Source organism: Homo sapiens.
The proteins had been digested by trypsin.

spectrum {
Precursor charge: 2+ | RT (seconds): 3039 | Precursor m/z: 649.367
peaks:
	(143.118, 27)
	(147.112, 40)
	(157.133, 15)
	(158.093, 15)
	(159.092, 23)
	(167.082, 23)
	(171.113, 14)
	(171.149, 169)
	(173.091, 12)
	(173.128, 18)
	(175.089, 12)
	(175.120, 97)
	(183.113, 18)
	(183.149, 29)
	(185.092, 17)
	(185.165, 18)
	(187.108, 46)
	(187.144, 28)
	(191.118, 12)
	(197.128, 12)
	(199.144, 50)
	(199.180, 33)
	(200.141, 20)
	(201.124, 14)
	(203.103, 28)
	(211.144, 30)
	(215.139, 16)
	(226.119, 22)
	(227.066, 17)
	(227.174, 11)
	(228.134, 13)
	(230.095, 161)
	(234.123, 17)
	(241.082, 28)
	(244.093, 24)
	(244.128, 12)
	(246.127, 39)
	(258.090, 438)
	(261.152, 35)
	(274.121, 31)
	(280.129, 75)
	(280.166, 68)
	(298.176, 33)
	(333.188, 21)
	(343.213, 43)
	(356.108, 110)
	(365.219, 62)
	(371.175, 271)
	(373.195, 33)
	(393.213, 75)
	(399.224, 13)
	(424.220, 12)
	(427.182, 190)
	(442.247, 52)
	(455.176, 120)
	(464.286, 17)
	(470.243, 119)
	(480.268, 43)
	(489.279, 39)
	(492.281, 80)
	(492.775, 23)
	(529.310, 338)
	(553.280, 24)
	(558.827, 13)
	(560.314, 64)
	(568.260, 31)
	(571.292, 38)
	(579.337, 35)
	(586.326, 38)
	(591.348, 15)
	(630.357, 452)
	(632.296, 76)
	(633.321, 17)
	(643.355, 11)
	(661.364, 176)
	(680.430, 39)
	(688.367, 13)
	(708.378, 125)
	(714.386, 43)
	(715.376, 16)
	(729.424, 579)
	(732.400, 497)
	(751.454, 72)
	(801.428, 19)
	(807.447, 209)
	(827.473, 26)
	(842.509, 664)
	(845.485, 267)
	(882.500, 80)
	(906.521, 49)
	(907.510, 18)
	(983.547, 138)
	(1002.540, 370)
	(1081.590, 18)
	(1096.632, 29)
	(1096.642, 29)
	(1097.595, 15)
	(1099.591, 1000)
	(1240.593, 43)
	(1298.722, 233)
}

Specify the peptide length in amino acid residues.
12 residues.

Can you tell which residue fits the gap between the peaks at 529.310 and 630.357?
The gap comes to 101.047. The residue that fits is threonine (T), residue mass 101.048.

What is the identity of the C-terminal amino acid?
That is arginine (R).

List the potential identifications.
VVPC(+57.02)LVTPVTGR, probability 0.99

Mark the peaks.
y1-NH3 (158.09); a2 (171.15); internal-VT-CO (173.13); y1 (175.12); internal-VT-H2O (183.11); internal-VP (197.13); b2 (199.14); internal-VT (201.12); internal-PC(+57.02)-CO (230.10); internal-C(+57.02)L-CO (246.13); internal-PC(+57.02) (258.09); internal-C(+57.02)L (274.12); internal-VTP-H2O (280.17); internal-VTP (298.18); y3 (333.19); y7^2+ (365.22); internal-PC(+57.02)L (371.18); internal-TPVT (399.22); internal-VPC(+57.02)L (470.24); y5 (529.31); internal-PC(+57.02)LVT (571.29); y6 (630.36); y7 (729.42); y8 (842.51); y9 (1002.54); y10-H2O (1081.59); y10 (1099.59)

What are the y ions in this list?
y1, y3, y5, y6, y7, y8, y9 and y10.

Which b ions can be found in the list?
b2.

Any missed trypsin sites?
None present.